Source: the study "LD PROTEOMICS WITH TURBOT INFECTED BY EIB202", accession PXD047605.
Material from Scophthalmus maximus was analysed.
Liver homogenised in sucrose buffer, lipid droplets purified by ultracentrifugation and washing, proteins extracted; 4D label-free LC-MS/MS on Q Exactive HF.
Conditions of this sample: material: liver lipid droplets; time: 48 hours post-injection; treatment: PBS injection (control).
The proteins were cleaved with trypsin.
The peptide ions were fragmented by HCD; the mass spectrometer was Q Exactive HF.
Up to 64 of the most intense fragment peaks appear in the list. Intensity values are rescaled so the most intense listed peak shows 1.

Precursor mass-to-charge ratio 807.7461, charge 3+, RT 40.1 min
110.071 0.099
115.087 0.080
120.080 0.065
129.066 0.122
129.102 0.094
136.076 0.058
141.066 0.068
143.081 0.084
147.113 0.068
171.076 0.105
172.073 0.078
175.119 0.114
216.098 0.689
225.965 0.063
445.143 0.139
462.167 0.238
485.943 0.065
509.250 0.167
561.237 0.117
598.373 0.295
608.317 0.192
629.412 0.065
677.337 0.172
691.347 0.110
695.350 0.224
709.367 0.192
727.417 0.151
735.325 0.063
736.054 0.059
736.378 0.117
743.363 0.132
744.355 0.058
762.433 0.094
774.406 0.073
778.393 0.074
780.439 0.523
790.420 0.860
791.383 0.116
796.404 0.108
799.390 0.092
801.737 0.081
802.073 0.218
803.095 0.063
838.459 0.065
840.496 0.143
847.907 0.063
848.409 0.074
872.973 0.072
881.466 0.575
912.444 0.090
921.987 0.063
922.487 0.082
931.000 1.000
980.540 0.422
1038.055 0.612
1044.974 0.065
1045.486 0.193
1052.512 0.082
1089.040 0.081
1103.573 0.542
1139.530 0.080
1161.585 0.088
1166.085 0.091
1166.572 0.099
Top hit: TNMDVVSDRPHSELLEPVNLR (confidence 0.99)
Modifications: none; Chemical formula: C102H169N31O35S; Calculated monoisotopic mass: 2420.2118 Da; Error: +1.9 ppm; Share of listed intensity explained: 58%; Cleavages seen: 10 of 20; Order not fixed by the main ion series: T1-N2, S7-D8, R9-L14, P17-L20
Assignments: 110.071 -> imm. H, 175.119 -> y1, 216.098 -> b2, 445.143 -> b4-17, 462.167 -> b4, 561.237 -> b5, 598.373 -> y5, 727.417 -> y6, 736.054 -> y19^3, 780.439 -> y13^2, 791.383 -> b14^2, 801.737 -> prec-18^3, 802.073 -> prec-17^3, 840.496 -> y7, 847.907 -> b15^2, 848.409 -> b15^2 iso1, 881.466 -> y15^2, 912.444 -> b16^2, 921.987 -> y16-18^2, 922.487 -> y16-17^2, 931.000 -> y16^2, 980.540 -> y17^2, 1038.055 -> y18^2, 1103.573 -> y19^2